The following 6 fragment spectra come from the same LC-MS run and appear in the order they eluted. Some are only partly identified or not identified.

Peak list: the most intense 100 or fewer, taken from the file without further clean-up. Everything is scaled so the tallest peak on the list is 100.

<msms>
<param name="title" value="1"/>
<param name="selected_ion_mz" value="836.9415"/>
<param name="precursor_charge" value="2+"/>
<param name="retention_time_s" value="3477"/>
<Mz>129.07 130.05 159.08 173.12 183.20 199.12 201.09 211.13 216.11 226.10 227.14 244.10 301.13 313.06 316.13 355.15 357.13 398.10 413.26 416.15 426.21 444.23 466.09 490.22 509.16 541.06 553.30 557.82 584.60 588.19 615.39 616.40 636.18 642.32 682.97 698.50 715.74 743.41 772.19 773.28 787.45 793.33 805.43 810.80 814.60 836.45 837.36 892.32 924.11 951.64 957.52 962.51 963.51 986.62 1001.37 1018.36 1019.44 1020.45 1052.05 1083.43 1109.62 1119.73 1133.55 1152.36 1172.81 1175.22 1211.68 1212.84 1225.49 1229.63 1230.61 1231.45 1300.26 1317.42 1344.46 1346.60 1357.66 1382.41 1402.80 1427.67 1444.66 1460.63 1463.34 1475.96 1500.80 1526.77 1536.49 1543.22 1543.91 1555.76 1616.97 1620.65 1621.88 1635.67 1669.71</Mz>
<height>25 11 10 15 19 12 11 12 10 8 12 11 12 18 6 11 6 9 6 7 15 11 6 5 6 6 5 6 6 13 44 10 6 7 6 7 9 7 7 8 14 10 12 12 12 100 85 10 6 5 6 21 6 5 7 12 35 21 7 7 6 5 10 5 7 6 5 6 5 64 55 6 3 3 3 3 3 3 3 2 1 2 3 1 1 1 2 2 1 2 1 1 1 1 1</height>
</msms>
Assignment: SLDGAPIGGTTDQSLLK
Probability: 99%
What each peak is:
m/z 129.07: y1-H2O
m/z 173.12: a2
m/z 183.20: b2-H2O
m/z 201.09: b2
m/z 316.13: b3
m/z 355.15: b4-H2O or y3-H2O
m/z 416.15: a5
m/z 426.21: b5-H2O
m/z 444.23: b5
m/z 541.06: b6
m/z 588.19: y5
m/z 615.39: y12++
m/z 636.18: b7-H2O
m/z 787.45: y7-NH3
m/z 793.33: y16++
m/z 962.51: y9
m/z 963.51: y9 isotope
m/z 1019.44: y10
m/z 1020.45: y10 isotope
m/z 1211.68: y12-H2O
m/z 1229.63: y12
m/z 1230.61: y12 isotope
m/z 1357.66: y14
m/z 1526.77: b16

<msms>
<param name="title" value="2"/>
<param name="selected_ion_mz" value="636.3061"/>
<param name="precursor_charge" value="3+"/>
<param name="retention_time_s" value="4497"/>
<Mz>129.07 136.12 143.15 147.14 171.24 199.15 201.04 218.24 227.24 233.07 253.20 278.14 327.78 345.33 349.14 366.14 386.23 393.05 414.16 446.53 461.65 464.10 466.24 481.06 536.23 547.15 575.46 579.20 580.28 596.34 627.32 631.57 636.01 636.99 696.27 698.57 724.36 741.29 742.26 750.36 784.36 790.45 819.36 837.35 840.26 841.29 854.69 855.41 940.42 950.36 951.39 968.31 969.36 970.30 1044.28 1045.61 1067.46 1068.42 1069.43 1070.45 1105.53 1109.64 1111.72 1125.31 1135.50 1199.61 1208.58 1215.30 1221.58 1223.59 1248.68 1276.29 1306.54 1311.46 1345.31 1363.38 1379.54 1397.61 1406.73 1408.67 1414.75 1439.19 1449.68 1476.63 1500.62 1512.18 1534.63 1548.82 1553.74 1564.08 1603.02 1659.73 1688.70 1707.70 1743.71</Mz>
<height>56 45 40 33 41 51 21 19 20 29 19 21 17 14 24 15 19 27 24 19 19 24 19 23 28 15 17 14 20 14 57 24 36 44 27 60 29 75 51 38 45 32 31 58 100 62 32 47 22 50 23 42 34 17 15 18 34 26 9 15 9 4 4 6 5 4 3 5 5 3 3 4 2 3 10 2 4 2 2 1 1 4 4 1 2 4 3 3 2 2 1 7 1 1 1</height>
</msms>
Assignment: GIDIHDVSMVVNYDMAK
Probability: 99%
What each peak is:
m/z 129.07: y1-H2O
m/z 136.12: imm Y
m/z 143.15: a2
m/z 147.14: y1
m/z 171.24: b2
m/z 201.04: y2-NH3
m/z 218.24: y2
m/z 233.07: y4++
m/z 349.14: y3
m/z 461.65: y8-NH3++ or y8-H2O++
m/z 464.10: y4
m/z 536.23: b5
m/z 579.20: y10++
m/z 627.32: y5
m/z 724.36: y6-NH3
m/z 741.29: y6
m/z 750.36: b7
m/z 837.35: b8
m/z 840.26: y7
m/z 841.29: y7 isotope
m/z 968.31: b9
m/z 1067.46: b10
m/z 1068.42: b10 isotope
m/z 1070.45: y9

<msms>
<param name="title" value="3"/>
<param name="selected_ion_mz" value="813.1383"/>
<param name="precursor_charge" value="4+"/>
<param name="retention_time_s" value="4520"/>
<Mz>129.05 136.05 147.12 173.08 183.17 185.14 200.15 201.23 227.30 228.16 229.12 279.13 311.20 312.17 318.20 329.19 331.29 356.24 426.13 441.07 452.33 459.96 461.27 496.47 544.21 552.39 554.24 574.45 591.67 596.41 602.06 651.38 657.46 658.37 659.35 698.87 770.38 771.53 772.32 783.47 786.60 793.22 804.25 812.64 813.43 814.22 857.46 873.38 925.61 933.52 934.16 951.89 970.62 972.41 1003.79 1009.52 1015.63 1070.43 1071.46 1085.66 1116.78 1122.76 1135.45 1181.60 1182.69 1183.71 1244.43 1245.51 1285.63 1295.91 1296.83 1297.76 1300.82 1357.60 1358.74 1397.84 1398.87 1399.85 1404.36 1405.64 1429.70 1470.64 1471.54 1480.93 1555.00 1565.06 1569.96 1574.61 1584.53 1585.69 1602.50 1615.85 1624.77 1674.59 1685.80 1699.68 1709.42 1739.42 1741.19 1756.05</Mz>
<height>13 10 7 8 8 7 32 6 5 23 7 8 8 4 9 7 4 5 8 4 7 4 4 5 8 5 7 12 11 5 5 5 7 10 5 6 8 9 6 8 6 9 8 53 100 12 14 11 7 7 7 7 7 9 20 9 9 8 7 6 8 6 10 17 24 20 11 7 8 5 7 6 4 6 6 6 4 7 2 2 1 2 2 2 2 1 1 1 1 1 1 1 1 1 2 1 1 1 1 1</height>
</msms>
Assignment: MM[+15.9949]VDKDGQVTVTNDGATILGMMDVDHQIAK
Probability: 65%
Competing matches: M[+15.9949]MVDKDGQVTVTNDGATILGMMDVDHQIAK (35%)
Localization is not certain.
What each peak is under the best match:
m/z 129.05: y1-H2O
m/z 147.12: y1
m/z 200.15: y2-H2O
m/z 279.13: b2
m/z 311.20: b5++
m/z 331.29: y3
m/z 356.24: y6++
m/z 461.27: b8++
m/z 596.41: y5
m/z 786.60: y14++
m/z 793.22: b7
m/z 804.25: b15++
m/z 925.61: y8
m/z 1003.79: b19++
m/z 1015.63: y19++
m/z 1244.43: y11
m/z 1245.51: y11 isotope
m/z 1357.60: y12
m/z 1358.74: y12 isotope
m/z 1470.64: y13
m/z 1471.54: y13 isotope
m/z 1624.77: y15-H2O
m/z 1699.68: y16

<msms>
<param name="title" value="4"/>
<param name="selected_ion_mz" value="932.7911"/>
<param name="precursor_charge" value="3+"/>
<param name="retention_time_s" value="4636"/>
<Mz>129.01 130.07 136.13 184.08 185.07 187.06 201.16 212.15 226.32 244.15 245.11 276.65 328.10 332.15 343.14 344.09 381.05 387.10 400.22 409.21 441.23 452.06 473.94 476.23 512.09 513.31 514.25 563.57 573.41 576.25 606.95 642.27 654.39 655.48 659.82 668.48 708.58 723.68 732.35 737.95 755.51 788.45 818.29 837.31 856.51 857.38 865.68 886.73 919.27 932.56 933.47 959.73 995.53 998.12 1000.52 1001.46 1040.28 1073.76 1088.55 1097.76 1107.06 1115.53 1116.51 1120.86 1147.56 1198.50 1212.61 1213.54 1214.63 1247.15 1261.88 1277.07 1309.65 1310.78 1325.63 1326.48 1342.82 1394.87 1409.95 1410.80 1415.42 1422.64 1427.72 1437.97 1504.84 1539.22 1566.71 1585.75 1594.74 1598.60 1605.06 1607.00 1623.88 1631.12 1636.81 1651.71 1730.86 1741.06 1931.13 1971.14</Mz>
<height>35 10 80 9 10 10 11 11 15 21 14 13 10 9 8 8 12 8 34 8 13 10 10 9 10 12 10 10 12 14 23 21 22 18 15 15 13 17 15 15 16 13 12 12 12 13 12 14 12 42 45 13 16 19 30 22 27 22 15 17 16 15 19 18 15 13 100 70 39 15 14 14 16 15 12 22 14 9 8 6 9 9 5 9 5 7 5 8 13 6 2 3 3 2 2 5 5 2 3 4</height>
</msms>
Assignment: DETLETEKAQYYLPDGSTIEIGPAR
Probability: 99%
What each peak is:
m/z 136.13: imm Y
m/z 328.10: b3-H2O
m/z 343.14: y3
m/z 400.22: y4
m/z 441.23: b4-H2O
m/z 473.94: b8++
m/z 513.31: y5
m/z 573.41: b10++
m/z 606.95: y12++
m/z 642.27: y6
m/z 755.51: y7
m/z 818.29: b7
m/z 856.51: y8
m/z 1000.52: y10
m/z 1001.46: y10 isotope
m/z 1115.53: y11
m/z 1212.61: y12
m/z 1213.54: y12 isotope
m/z 1277.07: y23++
m/z 1325.63: y13
m/z 1566.71: b13-H2O
m/z 1651.71: y15

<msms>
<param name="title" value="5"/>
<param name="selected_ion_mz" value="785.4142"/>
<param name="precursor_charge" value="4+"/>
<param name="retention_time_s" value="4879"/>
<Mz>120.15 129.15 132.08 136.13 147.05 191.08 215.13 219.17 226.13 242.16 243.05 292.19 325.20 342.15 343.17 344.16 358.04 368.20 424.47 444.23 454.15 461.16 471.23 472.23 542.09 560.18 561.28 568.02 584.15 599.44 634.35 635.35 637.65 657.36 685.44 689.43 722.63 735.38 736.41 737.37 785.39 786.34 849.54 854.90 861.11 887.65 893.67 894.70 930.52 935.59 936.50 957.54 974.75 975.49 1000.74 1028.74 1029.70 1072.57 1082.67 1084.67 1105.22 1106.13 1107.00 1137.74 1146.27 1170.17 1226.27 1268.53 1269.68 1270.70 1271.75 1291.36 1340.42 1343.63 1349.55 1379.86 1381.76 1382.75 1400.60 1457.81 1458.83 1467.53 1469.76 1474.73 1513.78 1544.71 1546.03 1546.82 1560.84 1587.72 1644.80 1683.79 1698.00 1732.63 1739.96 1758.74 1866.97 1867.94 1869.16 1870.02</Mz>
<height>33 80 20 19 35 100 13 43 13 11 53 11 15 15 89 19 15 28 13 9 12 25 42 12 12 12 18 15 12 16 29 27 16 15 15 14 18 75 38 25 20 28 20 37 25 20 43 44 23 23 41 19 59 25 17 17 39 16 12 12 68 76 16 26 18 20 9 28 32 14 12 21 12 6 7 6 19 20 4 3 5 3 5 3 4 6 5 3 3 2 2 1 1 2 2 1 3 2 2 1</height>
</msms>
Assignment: AFNQVEIKPEMIGHYLGEFSITYKPVK
Probability: 99%
What each peak is:
m/z 120.15: imm F
m/z 136.13: imm Y
m/z 147.05: y1
m/z 191.08: a2
m/z 219.17: b2
m/z 325.20: y3-H2O
m/z 343.17: y3
m/z 368.20: y6++
m/z 444.23: b4-NH3
m/z 454.15: y4-NH3
m/z 461.16: b4
m/z 471.23: y4
m/z 472.23: y4 isotope
m/z 560.18: b5
m/z 561.28: y14+++
m/z 634.35: y5
m/z 735.38: y6
m/z 736.41: y6 isotope
m/z 893.67: y23+++
m/z 930.52: b8
m/z 935.59: y8
m/z 1082.67: y9
m/z 1105.22: y19++
m/z 1146.27: b20++
m/z 1268.53: y11
m/z 1381.76: y12
m/z 1382.75: b12-H2O
m/z 1400.60: b12
m/z 1457.81: b13
m/z 1544.71: y13

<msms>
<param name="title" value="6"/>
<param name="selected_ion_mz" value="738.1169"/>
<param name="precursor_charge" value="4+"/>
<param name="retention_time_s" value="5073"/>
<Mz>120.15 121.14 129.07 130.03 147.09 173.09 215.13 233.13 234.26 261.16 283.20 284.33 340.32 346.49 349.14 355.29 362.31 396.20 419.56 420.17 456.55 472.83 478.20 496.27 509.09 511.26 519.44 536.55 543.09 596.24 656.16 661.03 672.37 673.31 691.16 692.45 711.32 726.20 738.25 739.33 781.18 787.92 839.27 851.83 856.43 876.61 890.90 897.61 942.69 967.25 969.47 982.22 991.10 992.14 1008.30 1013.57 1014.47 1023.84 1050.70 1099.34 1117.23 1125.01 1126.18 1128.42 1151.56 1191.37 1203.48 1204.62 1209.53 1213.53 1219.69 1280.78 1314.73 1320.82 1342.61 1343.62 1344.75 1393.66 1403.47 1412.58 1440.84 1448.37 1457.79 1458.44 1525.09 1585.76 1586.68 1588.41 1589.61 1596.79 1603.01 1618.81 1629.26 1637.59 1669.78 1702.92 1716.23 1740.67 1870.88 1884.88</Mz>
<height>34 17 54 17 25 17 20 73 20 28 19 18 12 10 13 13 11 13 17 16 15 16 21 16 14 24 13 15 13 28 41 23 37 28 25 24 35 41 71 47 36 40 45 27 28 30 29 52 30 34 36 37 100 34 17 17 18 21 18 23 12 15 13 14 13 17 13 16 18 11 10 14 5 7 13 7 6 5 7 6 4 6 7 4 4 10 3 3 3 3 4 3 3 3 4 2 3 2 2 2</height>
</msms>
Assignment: FLSNGHVTIPGQLDKDLFQETMEAMK
Probability: 99%
What each peak is:
m/z 120.15: imm F
m/z 129.07: y1-H2O
m/z 147.09: y1
m/z 233.13: a2
m/z 261.16: b2
m/z 349.14: y3
m/z 478.20: y4
m/z 519.44: b5
m/z 656.16: b6
m/z 661.03: y17+++
m/z 781.18: b21+++
m/z 839.27: y7
m/z 856.43: b8
m/z 942.69: y16++
m/z 967.25: y8
m/z 969.47: b9
m/z 991.10: y17++
m/z 1209.53: y10-H2O
m/z 1342.61: y11
m/z 1343.62: y11 isotope
m/z 1585.76: y13
m/z 1586.68: y13 isotope

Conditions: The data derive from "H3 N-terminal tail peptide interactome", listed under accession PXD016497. Origin (species): Xenopus laevis. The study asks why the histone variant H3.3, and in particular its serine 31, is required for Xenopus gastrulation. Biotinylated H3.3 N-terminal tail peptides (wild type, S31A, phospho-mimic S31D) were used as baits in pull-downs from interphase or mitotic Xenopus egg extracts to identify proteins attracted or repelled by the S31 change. Experimental condition: material: egg extract; extract: biotinylated H3.3 N-terminal tail peptide pull-down, streptavidin beads. The proteins had been digested by trypsin. Acquisition: HCD on Orbitrap Fusion. The fragment scans are low resolution (about ±0.5 m/z).